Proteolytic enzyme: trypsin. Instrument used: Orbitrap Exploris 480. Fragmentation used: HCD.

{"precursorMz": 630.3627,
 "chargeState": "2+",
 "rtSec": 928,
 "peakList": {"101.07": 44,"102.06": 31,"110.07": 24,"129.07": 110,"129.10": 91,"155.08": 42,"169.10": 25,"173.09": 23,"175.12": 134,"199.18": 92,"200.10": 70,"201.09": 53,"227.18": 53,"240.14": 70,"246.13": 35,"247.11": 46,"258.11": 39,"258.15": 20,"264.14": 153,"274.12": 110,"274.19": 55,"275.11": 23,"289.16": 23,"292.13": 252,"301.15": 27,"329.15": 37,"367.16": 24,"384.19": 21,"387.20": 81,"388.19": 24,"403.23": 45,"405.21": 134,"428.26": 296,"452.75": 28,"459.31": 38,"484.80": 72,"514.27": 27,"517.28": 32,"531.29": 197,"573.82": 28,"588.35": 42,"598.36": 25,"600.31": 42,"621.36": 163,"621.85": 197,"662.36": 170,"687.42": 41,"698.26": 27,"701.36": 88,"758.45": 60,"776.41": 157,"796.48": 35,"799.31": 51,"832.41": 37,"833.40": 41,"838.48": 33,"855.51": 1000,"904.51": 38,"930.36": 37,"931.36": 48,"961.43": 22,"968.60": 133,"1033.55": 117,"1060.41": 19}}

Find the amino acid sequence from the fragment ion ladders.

The precursor's neutral mass is 1258.711 Da, given m/z 630.3627 and charge 2+.

Here is the y series, read from the C-terminus and starting from water plus a proton (19.018):
y1 175.12: +156.10 = R
y2 274.19: +99.07 = V
y4 459.31: +185.12 = a gap consistent with G + K
y5 588.35: +129.04 = E
y6 687.42: +99.07 = V
y7 758.45: +71.03 = A
y8 855.51: +97.06 = P
y9 968.60: +113.09 = L/I
Difference between MH+ and the last y ion: 291.12 = a gap consistent with Q + Y

Reading the b ions from the N-terminus, with a proton (1.007) as the start:
b2 292.13: +291.12 = a gap consistent with Q + Y
b3 405.21: +113.08 = L/I

So far the sequence reads {291.12}LPAVE{185.12}VR, with masses in place of the unread parts. I and L are not distinguished.

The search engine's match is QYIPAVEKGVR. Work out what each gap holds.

291.12 = QY (calculated 291.122)
185.12 = KG (calculated 185.116)
Total: 1258.703 Da calculated, 1258.711 Da from the precursor.

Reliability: high, 99%
Peak labels: 101.07 [a1] | 102.06 [E immonium] | 169.10 [int PA] | 175.12 [y1] | 240.14 [int EK-H2O] | 258.15 [int EK] | 264.14 [a2] | 274.12 [b2-H2O] | 274.19 [y2] | 275.11 [b2-NH3] | 292.13 [b2] | 387.20 [b3-H2O] | 388.19 [b3-NH3] | 405.21 [b3] | 428.26 [y8++] | 459.31 [y4] | 484.80 [y9++] | 588.35 [y5] | 621.36 [parent-H2O++] | 621.85 [parent-NH3++] | 687.42 [y6] | 758.45 [y7] | 838.48 [y8-NH3] | 855.51 [y8] | 968.60 [y9]